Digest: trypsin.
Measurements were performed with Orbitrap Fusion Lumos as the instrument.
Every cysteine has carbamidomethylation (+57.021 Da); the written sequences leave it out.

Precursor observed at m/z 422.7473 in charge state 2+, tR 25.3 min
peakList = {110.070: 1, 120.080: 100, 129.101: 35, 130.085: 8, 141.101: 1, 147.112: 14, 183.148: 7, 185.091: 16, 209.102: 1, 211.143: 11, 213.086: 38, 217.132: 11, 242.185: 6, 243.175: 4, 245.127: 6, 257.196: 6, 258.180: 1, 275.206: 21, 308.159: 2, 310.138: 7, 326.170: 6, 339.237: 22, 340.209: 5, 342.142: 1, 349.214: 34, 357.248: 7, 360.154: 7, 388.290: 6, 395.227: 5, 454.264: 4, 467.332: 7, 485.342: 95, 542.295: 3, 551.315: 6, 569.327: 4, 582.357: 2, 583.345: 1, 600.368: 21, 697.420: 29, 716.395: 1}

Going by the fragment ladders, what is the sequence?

Neutral mass 843.480 Da (precursor m/z 422.7473, 2+).

Series: y; read from: C-terminus; start: water plus a proton (19.018):
y1 147.112: +128.094 = K
y2 275.206: +128.094 = K
y3 388.290: +113.084 = L/I
y4 485.342: +97.052 = P
y5 600.368: +115.026 = D
y6 697.420: +97.052 = P
Subtracting the last y ion from MH+: 147.07 = F

b fragments, read from the N-terminus, starting with one proton (1.007):
b2 245.127: +244.120 = a gap consistent with F + P, or L/I + M
b3 360.154: +115.027 = D

The peptide matched here is FPDPLKK; its mass is calculated as 843.485 Da. Telling L from I takes more than these masses.

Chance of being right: 99%
Peak annotations:
  147.112 y1
  275.206 y2
  388.290 y3
  485.342 y4
  243.175 y4²⁺
  600.368 y5
  697.420 y6
  349.214 y6²⁺
  245.127 b2
  360.154 b3
  129.101 y1-H2O
  130.085 y1-NH3
  257.196 y2-H2O
  258.180 y2-NH3
  467.332 y4-H2O
  582.357 y5-H2O
  583.345 y5-NH3
  340.209 y6-H2O²⁺
  342.142 b3-H2O
  217.132 a2
  183.148 int(PL-CO)
  185.091 int(PD-CO)
  211.143 int(PL)
  213.086 int(PD)
  242.185 int(LK)
  310.138 int(PDP)
  326.170 int(DPL)
  339.237 int(PLK)
  454.264 int(DPLK)
  551.315 int(PDPLK)
  120.080 imm F